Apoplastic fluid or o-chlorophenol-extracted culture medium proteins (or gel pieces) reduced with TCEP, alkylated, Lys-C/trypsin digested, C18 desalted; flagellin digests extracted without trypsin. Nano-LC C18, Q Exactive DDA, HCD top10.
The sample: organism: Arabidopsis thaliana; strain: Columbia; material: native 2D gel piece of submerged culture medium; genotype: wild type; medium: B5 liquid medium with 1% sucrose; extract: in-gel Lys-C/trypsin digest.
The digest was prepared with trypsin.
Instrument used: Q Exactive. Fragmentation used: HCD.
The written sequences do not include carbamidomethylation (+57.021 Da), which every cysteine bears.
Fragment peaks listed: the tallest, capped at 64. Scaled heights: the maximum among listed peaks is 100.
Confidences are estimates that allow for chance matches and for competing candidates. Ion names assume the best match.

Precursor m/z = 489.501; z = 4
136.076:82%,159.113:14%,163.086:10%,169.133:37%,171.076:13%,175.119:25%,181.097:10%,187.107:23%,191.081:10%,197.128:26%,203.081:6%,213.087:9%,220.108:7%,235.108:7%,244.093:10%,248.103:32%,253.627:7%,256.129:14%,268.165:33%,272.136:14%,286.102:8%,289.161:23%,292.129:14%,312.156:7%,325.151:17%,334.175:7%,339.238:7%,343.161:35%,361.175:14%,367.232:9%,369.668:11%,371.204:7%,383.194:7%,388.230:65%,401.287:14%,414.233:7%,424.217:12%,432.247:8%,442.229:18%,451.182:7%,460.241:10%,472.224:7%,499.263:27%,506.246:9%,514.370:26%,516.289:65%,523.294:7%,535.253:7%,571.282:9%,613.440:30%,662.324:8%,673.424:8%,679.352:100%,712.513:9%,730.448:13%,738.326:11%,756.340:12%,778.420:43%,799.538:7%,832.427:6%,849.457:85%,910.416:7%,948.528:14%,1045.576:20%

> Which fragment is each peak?
175.119 (y1 +R) | 289.161 (y2 +N) | 388.230 (y3 +V) | 516.289 (y4 +Q) | 679.352 (y5 +Y) | 778.420 (y6 +V) | 849.457 (y7 +A) | 948.528 (y8 +V) | 1045.576 (y9 +P) | 523.294 (y9(2+)) | 187.107 (b2 +VS) | 361.175 (b4 +SS) | 460.241 (b5 +V) | 910.416 (b9) | 272.136 (y2-NH3) | 371.204 (y3-NH3) | 499.263 (y4-NH3) | 662.324 (y5-NH3) | 832.427 (y7-NH3) | 256.129 (b3-H2O) | 343.161 (b4-H2O) | 442.229 (b5-H2O) | 159.113 (a2) | 432.247 (a5) | 169.133 (internal-PV-CO) | 197.128 (internal-PV) | 213.087 (internal-DP) | 235.108 (internal-FS) | 268.165 (internal-PVA) | 292.129 (internal-YQ) | 312.156 (internal-DPV) | 334.175 (internal-SVF) | 367.232 (internal-PVAV) | 383.194 (internal-DPVA) | 451.182 (internal-FSTD) | 136.076 (Imm-Y)

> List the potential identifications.
VSSSVFSTDPVAVYQVNR
ID confidence: 99%

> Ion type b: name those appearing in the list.
b2, b4, b5 and b9.

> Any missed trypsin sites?
Zero missed sites.

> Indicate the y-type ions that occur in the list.
y1, y2, y3, y4, y5, y6, y7, y8 and y9.

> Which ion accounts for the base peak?
It is y5 at m/z 679.352: the last 5 residues (YQVNR), charge 1+.